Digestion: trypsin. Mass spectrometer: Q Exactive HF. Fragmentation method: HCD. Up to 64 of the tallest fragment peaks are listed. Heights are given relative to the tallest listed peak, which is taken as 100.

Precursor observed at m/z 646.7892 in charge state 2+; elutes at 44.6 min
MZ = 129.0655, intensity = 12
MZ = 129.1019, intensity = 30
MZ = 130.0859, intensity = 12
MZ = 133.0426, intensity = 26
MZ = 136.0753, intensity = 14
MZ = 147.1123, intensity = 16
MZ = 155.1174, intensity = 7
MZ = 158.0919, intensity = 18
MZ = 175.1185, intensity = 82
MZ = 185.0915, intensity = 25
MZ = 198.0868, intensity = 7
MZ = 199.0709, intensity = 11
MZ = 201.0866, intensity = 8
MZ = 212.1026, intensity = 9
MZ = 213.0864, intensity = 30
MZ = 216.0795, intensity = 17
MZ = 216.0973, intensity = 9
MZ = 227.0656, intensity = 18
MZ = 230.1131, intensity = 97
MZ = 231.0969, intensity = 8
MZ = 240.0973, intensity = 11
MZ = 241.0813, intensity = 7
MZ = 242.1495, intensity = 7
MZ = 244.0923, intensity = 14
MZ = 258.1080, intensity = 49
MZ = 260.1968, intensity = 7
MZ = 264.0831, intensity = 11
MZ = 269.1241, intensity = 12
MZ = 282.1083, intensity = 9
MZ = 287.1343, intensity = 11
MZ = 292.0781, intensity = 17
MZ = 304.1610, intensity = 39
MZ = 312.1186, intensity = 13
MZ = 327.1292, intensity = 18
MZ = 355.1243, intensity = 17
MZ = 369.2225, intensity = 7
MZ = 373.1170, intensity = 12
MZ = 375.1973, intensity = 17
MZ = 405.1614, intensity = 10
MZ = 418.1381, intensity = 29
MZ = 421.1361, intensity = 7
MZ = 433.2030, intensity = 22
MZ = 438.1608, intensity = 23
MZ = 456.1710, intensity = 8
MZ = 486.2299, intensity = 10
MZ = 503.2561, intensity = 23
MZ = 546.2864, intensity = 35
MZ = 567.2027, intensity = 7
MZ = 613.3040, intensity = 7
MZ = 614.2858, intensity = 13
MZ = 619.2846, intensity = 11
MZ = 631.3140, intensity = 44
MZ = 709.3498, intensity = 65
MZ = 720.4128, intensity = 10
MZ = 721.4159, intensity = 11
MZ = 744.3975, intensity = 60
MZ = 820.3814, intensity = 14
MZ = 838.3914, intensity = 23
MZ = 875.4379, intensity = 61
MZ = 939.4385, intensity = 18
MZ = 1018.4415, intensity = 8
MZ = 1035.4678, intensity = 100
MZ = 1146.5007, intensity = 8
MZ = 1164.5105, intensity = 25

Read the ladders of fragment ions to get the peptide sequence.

The precursor m/z of 646.7892 at charge 2+ translates to a neutral mass of 1291.564 Da.

Here is the y series, read from the C-terminus and starting from water plus a proton (19.018):
y1 175.1185: +156.1007 = R
y2 304.1610: +129.0425 = E
y3 375.1973: +71.0363 = A
y4 503.2561: +128.0588 = Q
y5 631.3140: +128.0579 = Q
y6 744.3975: +113.0835 = L/I
y7 875.4379: +131.0404 = M
y8 1035.4678: +160.0299 = C(+57.02)
y9 1164.5105: +129.0427 = E
What remains between the final y ion and the whole peptide (MH+)? 128.06 = A with the terminal +57.02

b series, read from the N-terminus, starting from a proton (1.007):
b1 129.0655: +128.0582 = A with the terminal +57.02
b2 258.1080: +129.0425 = E
b3 418.1381: +160.0301 = C(+57.02)

[Carbamidomethyl]-AEC[Carbamidomethyl]MLQQAER matches; calculated mass 1291.565 Da. Note that the steps do not separate L from I.

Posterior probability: 0.85
Fragment ions: y8+ = 1035.47 | a2+ = 230.11 | y1+ = 175.12 | y7+ = 875.44 | y6+ = 744.40 | b2+ = 258.11 | y5+ = 631.31 | y2+ = 304.16 | b3+ = 418.14 | C(cam) immonium = 133.04 | y9+ = 1164.51 | y4+ = 503.26 | y1-NH3+ = 158.09 | int C[Carbamidomethyl]M = 292.08 | y3+ = 375.20 | y5-NH3+ = 614.29 | b1+ = 129.07 | int C[Carbamidomethyl]M-CO = 264.08 | b2-H2O+ = 240.10 | y2-NH3+ = 287.13 | y4-NH3+ = 486.23 | int C[Carbamidomethyl]ML = 405.16 | y8-NH3+ = 1018.44 | y9-H2O+ = 1146.50 | int AE = 201.09 | y5-H2O+ = 613.30 | int LQ = 242.15